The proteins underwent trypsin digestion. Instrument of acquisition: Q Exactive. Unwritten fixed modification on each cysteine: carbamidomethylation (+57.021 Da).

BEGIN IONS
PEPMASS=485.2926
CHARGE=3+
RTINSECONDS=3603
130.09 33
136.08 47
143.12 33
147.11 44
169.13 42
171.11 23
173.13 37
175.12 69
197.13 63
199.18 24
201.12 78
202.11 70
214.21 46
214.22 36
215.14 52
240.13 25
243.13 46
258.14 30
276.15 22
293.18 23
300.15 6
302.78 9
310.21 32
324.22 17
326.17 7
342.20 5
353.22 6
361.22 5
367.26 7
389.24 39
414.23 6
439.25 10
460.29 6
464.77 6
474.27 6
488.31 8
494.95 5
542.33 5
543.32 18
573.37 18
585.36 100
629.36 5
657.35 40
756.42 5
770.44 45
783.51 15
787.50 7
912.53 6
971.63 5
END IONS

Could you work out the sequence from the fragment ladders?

Neutral precursor mass: 1452.856 Da, from m/z 485.2926 at charge 3+.

y-ion series, C-terminus onward, starting at 19.018 (water plus a proton):
y1 147.11: +128.09 = K
y2 276.15: +129.04 = E
y3 389.24: +113.09 = L/I
y4 488.31: +99.07 = V
y5 585.36: +97.05 = P
y ion 912.53: +327.17 = a gap (residues unknown)
Remaining mass between the last y ion and MH+: 541.33 = a gap (residues unknown)

Reading the b ions from the N-terminus, with a proton (1.007) as the start:
b2 201.12: +200.11 = possibly L/I + S, or T + V
b4 414.23: +213.11 = possibly G + R, or N + V
b5 542.33: +128.10 = K
b6 657.35: +115.02 = D
b7 770.44: +113.09 = L/I

From b 770.44, y 585.36 and the neutral mass: 99.07 = V

From these steps alone: [200.11 Da][213.11 Da]KDLVPVLEK. L is written for L/I.

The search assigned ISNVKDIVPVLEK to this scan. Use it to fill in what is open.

200.11 = IS (calculated 200.116)
213.11 = NV (calculated 213.111)
The peptide's calculated mass is 1452.855 Da.

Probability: 0.99
Assigned peaks:
147.11: y1
276.15: y2
389.24: y3
488.31: y4
585.36: y5
293.18: y5++
912.53: y8
201.12: b2
414.23: b4
542.33: b5
657.35: b6
770.44: b7
130.09: y1-NH3
258.14: y2-H2O
173.13: a2
629.36: a6
169.13: VP-CO internal
197.13: VP internal
215.14: LE-CO internal
243.13: LE internal
310.21: IVP internal
342.20: VLE internal
439.25: PVLE internal